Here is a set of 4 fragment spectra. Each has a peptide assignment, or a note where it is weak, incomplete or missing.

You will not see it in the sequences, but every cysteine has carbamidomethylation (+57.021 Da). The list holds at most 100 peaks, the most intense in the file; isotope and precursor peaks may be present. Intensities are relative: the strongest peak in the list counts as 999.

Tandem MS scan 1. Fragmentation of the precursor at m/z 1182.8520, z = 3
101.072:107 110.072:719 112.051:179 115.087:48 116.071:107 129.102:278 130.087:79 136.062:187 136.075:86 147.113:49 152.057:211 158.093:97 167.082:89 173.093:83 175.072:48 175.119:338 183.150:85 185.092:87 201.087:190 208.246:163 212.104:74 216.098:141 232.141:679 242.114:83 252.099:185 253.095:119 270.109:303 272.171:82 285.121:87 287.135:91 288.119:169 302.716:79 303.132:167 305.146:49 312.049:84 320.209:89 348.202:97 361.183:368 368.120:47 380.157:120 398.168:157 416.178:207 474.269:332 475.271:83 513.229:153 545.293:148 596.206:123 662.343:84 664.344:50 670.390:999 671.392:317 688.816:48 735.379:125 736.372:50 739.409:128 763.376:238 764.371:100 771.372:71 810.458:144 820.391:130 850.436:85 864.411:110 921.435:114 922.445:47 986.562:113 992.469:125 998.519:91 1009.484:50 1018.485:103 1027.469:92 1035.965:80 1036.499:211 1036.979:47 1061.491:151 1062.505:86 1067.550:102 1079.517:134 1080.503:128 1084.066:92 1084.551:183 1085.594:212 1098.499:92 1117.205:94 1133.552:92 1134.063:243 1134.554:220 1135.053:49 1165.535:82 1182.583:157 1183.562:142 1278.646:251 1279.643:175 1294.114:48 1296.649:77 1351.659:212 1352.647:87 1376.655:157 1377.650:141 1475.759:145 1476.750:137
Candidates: no confident match

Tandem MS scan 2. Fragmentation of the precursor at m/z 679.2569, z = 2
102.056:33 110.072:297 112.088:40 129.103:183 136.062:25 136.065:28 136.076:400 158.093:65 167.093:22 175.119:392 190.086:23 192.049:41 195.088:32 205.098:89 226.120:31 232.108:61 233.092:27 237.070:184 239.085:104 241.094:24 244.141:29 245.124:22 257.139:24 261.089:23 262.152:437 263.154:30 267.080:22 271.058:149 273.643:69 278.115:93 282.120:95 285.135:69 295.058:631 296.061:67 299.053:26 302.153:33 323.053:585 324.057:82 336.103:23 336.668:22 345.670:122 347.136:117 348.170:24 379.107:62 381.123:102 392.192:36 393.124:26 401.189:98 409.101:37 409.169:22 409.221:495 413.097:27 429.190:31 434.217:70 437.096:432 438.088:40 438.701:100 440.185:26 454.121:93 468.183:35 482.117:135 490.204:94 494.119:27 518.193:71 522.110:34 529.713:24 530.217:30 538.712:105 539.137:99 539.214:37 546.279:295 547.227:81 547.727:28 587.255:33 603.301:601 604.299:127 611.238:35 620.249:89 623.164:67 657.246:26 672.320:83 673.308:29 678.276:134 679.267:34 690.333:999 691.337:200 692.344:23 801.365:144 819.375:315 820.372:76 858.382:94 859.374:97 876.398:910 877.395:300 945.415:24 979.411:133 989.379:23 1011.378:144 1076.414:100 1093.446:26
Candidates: unidentified

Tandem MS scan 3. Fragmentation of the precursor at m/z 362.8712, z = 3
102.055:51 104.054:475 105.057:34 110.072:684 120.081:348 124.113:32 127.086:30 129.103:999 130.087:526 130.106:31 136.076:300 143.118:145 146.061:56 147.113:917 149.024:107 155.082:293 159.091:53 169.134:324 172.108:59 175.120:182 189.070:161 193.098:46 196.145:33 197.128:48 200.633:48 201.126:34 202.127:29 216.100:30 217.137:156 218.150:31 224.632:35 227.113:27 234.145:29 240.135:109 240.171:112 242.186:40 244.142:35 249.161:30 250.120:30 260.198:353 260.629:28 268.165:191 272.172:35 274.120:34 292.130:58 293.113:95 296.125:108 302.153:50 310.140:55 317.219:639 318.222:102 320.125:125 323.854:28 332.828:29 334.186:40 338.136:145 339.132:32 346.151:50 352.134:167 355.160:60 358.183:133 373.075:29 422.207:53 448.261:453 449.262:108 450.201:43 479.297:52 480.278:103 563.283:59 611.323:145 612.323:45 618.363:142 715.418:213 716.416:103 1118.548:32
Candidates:
1) NEKPGLMGLK (confidence 0.95)
Identified fragments: E immonium at 102.055, M immonium at 104.054, M immonium M+1 at 105.057, y1-H2O at 129.103, y1-NH3 at 130.087, y1-H2O M+1 at 130.106, y1 at 147.113, a2 at 216.100, y4^2+ at 224.632, y2-H2O at 242.186, y2 at 260.198, internal PGL at 268.165, internal GLM at 302.153, y3 at 317.219, y3 M+1 at 318.222, b3-NH3 at 355.160, y4 at 448.261, y4 M+1 at 449.262, y6 at 618.363, y7 at 715.418, y7 M+1 at 716.416

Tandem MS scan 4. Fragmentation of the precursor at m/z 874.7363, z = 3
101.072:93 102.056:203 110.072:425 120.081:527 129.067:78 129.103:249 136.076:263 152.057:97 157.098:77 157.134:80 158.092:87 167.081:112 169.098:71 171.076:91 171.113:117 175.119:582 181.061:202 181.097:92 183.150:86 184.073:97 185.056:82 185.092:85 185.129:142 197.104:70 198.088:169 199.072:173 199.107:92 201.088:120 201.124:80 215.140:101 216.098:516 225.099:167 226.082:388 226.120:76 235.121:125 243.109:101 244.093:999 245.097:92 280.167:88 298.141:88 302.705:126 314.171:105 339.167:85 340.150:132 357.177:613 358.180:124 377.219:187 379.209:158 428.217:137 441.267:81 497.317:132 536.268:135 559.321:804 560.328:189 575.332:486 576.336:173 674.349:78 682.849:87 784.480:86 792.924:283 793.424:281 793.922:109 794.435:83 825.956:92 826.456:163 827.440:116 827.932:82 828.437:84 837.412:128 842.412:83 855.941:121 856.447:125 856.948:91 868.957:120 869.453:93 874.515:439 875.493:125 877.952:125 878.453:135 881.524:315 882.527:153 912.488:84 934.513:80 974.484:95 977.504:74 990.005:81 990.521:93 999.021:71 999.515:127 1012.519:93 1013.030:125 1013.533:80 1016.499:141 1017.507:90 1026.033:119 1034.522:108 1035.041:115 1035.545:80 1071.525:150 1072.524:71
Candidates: no confident match

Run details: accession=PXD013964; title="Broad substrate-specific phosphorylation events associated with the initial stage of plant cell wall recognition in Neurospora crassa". Organism(s): Neurospora crassa. The digestion used trypsin. Instrument of acquisition: Q Exactive.